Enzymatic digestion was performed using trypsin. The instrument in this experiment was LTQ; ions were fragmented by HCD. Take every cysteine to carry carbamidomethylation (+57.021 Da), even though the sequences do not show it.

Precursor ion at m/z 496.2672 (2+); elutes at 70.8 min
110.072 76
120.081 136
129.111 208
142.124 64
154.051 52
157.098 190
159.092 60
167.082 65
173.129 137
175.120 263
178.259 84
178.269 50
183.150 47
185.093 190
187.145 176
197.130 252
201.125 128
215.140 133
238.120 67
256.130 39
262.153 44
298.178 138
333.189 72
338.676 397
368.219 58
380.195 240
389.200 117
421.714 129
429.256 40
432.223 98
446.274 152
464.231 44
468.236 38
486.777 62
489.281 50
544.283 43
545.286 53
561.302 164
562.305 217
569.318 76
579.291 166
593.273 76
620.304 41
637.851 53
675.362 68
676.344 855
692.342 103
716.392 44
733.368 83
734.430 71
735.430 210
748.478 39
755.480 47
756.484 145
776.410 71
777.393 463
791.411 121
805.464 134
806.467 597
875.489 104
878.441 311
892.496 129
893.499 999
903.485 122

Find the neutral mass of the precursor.
Evaluating 2 × (m/z − 1.00728) gives 990.520 Da.

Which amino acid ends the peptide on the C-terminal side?
Arginine, written R.

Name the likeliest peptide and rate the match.
ITTPFQER
How sure: 0.99

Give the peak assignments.
676.344,y5
777.393,y6
338.676,y5 2+
878.441,y7
175.120,y1
197.130,b2-H2O
380.195,y6-H2O 2+
187.145,a2
579.291,y4
298.178,b3-H2O
120.081,imm. F
215.140,b2
389.200,y6 2+
432.223,y3

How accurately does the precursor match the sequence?
Taking 496.2640 as the calculated m/z, the error equals +6.5 ppm.